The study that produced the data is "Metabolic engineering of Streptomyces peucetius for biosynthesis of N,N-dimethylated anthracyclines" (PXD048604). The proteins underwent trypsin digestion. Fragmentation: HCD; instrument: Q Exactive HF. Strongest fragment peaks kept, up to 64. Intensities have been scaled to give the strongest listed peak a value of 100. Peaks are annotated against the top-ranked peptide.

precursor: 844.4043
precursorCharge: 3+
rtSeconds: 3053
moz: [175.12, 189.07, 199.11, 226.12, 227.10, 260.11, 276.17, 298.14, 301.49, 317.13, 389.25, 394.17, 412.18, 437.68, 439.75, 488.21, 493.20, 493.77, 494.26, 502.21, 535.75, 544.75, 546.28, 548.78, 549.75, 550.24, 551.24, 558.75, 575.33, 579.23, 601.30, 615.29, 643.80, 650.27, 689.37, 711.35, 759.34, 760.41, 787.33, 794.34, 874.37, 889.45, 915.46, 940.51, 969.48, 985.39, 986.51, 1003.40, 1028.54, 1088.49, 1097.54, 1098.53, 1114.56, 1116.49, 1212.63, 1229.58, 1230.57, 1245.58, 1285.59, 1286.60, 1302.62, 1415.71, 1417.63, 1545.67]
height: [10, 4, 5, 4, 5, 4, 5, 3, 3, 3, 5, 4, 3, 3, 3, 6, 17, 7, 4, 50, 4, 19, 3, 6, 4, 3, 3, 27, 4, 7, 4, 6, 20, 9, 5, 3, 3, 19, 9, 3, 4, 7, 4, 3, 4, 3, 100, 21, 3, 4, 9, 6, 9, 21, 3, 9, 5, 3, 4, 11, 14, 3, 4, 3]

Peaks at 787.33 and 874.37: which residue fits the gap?
Measured gap 87.04 versus residue mass 87.03: a match to serine (S).

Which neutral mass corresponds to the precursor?
A neutral mass of 2530.191 Da follows from (m/z − 1.00728) × 3.

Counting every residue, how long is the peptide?
It has 22 residues.

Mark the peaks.
y1 (175.12), int GM (189.07), int PE-CO (199.11), int QP (226.12), int PE (227.10), int MQ (260.11), y2 (276.17), int PEA (298.14), b6-NH3++ (317.13), y3 (389.25), b7++ (394.17), int PEAN (412.18), b8++ (437.68), b9-H2O++ (493.20), b9++ (502.21), y9-H2O++ (548.78), b10-H2O++ (549.75), b10-NH3++ (550.24), a5 (551.24), b10++ (558.75), y4 (575.33), b5 (579.23), b11++ (615.29), b12++ (643.80), b6 (650.27), y5 (689.37), int PEANWI (711.35), a7 (759.34), y6 (760.41), b7 (787.33), b8 (874.37), y7 (889.45), y8-NH3 (969.48), b9-H2O (985.39), y8 (986.51), b9 (1003.40), a10 (1088.49), y9-NH3 (1097.54), y9 (1114.56), b10 (1116.49), b11 (1229.58), y10 (1245.58), y11-NH3 (1285.59), b12 (1286.60), y11 (1302.62), y12 (1415.71), b13 (1417.63), b14 (1545.67)

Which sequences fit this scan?
(-17.03)-QMAQHAHSEIIGMQPEANWITR
Match confidence: almost certain
Could also be: n/a